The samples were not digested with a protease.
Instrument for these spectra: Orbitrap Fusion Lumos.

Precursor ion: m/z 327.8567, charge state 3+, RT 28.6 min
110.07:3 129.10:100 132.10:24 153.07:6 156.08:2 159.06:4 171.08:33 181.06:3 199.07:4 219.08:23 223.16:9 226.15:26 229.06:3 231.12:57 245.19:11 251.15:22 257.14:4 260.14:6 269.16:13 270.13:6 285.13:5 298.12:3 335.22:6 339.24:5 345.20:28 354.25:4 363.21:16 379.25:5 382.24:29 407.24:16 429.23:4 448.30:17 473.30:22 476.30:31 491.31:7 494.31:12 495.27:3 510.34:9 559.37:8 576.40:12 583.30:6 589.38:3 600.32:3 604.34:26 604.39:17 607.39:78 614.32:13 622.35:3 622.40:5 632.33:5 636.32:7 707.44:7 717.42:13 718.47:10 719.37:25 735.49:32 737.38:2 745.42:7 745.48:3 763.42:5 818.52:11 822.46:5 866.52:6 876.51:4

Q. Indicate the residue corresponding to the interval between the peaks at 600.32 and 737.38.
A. The distance between the peaks is 137.06, which fits the residue mass of histidine (H), 137.06.

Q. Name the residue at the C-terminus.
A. L/I, that is, leucine or isoleucine.

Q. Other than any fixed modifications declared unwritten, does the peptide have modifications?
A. No, none to report.

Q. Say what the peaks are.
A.
132.10 y1
245.19 y2
382.24 y3
510.34 y4
607.39 y5
735.49 y6
866.52 y7
600.32 b5
737.38 b6
229.06 b2-H2O
719.37 b6-H2O
219.08 a2
354.25 internal-KPK
363.21 internal-PKH
379.25 internal-KHL
476.30 internal-PKHL
491.31 internal-KPKH
110.07 Imm-H

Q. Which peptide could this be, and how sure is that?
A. DMKPKHLL
Probability correct: 0.99

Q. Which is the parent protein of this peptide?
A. GTP-binding protein 4 (GTPBP4, Q9BZE4), residues 615 to 622.